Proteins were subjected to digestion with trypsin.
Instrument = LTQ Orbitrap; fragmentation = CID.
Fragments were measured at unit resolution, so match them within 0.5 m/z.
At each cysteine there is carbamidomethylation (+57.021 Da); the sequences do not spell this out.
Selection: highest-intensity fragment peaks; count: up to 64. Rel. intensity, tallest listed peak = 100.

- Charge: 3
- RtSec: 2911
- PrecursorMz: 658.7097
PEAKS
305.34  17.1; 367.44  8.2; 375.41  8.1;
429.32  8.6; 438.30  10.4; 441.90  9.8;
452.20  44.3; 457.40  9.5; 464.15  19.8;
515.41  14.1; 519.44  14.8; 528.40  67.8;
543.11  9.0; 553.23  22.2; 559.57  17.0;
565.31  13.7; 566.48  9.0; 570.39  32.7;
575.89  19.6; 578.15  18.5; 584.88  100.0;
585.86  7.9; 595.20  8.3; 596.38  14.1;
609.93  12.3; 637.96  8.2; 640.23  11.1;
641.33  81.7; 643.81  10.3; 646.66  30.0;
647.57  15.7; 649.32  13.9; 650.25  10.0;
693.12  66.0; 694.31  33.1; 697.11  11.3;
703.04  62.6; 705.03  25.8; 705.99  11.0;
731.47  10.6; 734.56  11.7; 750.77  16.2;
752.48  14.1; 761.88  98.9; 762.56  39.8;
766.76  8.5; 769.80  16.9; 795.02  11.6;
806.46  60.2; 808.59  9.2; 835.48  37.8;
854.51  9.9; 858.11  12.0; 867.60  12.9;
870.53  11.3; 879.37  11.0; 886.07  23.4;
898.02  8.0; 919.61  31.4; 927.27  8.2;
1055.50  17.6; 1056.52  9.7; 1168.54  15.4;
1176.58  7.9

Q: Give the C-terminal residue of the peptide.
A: Lysine, K.

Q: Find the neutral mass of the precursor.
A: 1973.107 Da, i.e. (m/z − 1.00728) × 3.

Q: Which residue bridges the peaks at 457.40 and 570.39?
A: It works out to 112.99, which fits leucine or isoleucine (L/I) (residue mass 113.08).

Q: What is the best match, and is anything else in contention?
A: AGITNLTQQQLIQIFTGK
Confidence: secure

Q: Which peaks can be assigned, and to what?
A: 305.34 = y3, 452.20 = y4, 457.40 = b5, 464.15 = b9++, 519.44 = b10-H2O++, 528.40 = b10++, 553.23 = b6-NH3, 565.31 = y5, 570.39 = b6, 575.89 = b11-H2O++, 584.88 = b11++, 641.33 = b12++, 693.12 = y6, 694.31 = y6 13C, 703.04 = y12++, 761.88 = b14++, 806.46 = y7, 835.48 = b15++, 886.07 = b16++, 919.61 = y8, 1055.50 = b10, 1056.52 = b10 13C, 1168.54 = b11

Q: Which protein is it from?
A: Phosphate-binding protein (pstE, F9ULX3), residues 120 to 137.